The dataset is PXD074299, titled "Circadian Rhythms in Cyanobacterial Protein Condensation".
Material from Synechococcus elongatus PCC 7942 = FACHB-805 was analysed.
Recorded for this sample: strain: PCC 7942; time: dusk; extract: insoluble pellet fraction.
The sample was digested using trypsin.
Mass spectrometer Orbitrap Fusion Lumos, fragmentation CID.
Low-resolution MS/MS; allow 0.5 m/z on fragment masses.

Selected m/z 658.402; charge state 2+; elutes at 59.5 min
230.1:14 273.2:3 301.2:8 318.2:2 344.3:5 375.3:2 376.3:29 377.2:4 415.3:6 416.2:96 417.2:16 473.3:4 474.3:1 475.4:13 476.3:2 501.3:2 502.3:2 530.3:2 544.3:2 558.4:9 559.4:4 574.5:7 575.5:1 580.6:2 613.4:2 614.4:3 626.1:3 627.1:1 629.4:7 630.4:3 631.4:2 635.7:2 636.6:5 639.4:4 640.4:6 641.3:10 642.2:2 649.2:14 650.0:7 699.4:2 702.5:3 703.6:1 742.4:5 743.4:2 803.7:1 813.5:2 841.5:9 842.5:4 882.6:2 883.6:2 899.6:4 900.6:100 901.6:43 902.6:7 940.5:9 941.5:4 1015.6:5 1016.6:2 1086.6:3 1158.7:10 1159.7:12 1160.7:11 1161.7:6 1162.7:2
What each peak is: [(376.3, "y1 +K(tmt)"), (475.4, "y2 +V"), (574.5, "y3 +V"), (702.5, "y4 +Q"), (900.6, "y6 +PT"), (1015.6, "y7 +D"), (301.2, "b1 +(tmt)-A"), (416.2, "b2 +D"), (614.4, "b4 +PT"), (742.4, "b5 +Q"), (841.5, "b6 +V"), (940.5, "b7 +V"), (882.6, "y6-H2O"), (273.2, "a1"), (649.2, "precursor-H2O²⁺"), (377.2, "y1 iso1"), (417.2, "b2 iso1"), (476.3, "y2 iso1"), (575.5, "y3 iso1"), (703.6, "y4 iso1"), (743.4, "b5 iso1"), (842.5, "b6 iso1"), (901.6, "y6 iso1"), (941.5, "b7 iso1"), (1016.6, "y7 iso1")]
Peptide: (tmt)-ADPTQVVK(tmt)
Probability: 99%
Lower-ranked matches: none
Modifications: a TMT 6/10/11-plex tag on the N-terminus and a TMT 6/10/11-plex tag on K8; Elemental formula: C53[13C]8H104N12[15N]2O17; Intensity explained: 69%; Bonds covered: 6 of 7; Precursor neutral mass: 1314.789 Da